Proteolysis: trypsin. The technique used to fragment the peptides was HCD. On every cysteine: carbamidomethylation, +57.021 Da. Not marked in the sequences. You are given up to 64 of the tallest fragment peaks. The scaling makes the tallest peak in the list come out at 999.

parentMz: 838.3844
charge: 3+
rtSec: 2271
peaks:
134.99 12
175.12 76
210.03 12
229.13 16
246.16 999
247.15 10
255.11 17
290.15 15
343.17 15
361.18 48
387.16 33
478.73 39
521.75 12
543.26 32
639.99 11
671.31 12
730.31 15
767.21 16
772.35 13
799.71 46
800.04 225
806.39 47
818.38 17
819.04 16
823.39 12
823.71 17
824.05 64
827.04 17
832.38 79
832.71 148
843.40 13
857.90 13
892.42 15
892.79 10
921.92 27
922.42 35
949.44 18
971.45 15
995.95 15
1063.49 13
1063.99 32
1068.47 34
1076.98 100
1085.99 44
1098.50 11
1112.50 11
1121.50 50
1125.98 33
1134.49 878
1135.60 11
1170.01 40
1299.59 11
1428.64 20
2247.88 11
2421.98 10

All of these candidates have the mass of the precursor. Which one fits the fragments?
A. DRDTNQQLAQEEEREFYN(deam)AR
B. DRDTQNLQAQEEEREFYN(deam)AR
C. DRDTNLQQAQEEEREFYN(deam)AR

Chosen: B (DRDTQNLQAQEEEREFYN(deam)AR).

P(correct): 99%
What each peak is:
- y1, 175.12
- y2-NH3, 229.13
- y2, 246.16
- b2-NH3, 255.11
- y3-H2O, 343.17
- y3, 361.18
- b3, 387.16
- y7 2+, 478.73
- b9 2+, 521.75
- y8 2+, 543.26
- y5, 671.31
- b6, 730.31
- y19 3+, 800.04
- precursor-H2O 3+, 832.38
- precursor-NH3 3+, 832.71
- b7, 843.40
- y14 2+, 892.42
- b15 2+, 921.92
- b15 2+ isotope, 922.42
- y15 2+, 949.44
- b8, 971.45
- y17 2+, 1063.99
- y8-NH3, 1068.47
- b17 2+, 1076.98
- y18-H2O 2+, 1112.50
- y18 2+, 1121.50
- b18-NH3 2+, 1125.98
- b18 2+, 1134.49
- b19 2+, 1170.01
- b11, 1299.59
- b12, 1428.64